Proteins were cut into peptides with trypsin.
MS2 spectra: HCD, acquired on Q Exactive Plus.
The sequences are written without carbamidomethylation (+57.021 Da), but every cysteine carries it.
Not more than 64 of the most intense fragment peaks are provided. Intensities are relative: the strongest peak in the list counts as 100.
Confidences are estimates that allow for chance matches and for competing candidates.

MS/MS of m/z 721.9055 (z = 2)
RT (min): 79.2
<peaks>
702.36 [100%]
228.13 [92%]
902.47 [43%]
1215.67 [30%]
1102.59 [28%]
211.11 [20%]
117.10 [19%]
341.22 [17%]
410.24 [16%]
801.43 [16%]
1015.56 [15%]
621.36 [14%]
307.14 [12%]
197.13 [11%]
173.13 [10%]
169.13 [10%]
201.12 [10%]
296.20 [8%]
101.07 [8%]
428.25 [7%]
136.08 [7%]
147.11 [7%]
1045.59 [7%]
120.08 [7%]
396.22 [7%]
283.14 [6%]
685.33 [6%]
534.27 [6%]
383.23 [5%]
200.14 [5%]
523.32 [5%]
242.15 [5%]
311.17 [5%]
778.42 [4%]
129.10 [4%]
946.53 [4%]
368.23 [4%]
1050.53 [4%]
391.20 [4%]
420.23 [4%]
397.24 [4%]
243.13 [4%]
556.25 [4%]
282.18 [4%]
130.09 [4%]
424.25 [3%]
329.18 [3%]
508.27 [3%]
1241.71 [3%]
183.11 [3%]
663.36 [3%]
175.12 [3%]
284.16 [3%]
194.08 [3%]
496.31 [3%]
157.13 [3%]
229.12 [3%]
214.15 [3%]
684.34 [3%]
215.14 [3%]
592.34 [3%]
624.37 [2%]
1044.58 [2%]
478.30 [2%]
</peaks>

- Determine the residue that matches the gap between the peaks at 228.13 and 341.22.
  A gap of 113.09 fits leucine or isoleucine (L/I), residue mass 113.08.

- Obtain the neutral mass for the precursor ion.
  1441.796 Da, which is the difference m/z − 1.00728 multiplied by 2.

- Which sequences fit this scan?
  VQLSITVPANICK, 99%

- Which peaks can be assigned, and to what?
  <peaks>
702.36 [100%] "y6"
228.13 [92%] "b2"
902.47 [43%] "y8"
1215.67 [30%] "y11"
1102.59 [28%] "y10"
211.11 [20%] "b2-17"
117.10 [19%] "unknown"
341.22 [17%] "b3"
410.24 [16%] "b4-18"
801.43 [16%] "y7"
1015.56 [15%] "y9"
621.36 [14%] "unknown"
307.14 [12%] "y2"
197.13 [11%] "VP internal"
173.13 [10%] "LS-28 internal"
169.13 [10%] "VP-28 internal"
201.12 [10%] "LS internal"
296.20 [8%] "unknown"
101.07 [8%] "imm(Q)"
428.25 [7%] "b4"
136.08 [7%] "unknown"
147.11 [7%] "y1"
1045.59 [7%] "unknown"
120.08 [7%] "unknown"
396.22 [7%] "PANI internal"
283.14 [6%] "PAN internal"
685.33 [6%] "y6-17"
534.27 [6%] "y4"
383.23 [5%] "unknown"
200.14 [5%] "a2"
523.32 [5%] "b5-18"
242.15 [5%] "QL internal"
311.17 [5%] "QLS-18 internal"
778.42 [4%] "unknown"
129.10 [4%] "y1-18"
946.53 [4%] "unknown"
368.23 [4%] "unknown"
1050.53 [4%] "unknown"
391.20 [4%] "unknown"
420.23 [4%] "y3"
397.24 [4%] "unknown"
243.13 [4%] "unknown"
556.25 [4%] "PANIC internal"
282.18 [4%] "unknown"
130.09 [4%] "y1-17"
424.25 [3%] "unknown"
329.18 [3%] "QLS internal"
508.27 [3%] "unknown"
1241.71 [3%] "unknown"
183.11 [3%] "LS-18 internal"
663.36 [3%] "y12-18^2+"
175.12 [3%] "unknown"
284.16 [3%] "unknown"
194.08 [3%] "unknown"
496.31 [3%] "unknown"
157.13 [3%] "unknown"
229.12 [3%] "unknown"
214.15 [3%] "QL-28 internal"
684.34 [3%] "unknown"
215.14 [3%] "IT internal"
592.34 [3%] "unknown"
624.37 [2%] "b6-18"
1044.58 [2%] "unknown"
478.30 [2%] "unknown"
</peaks>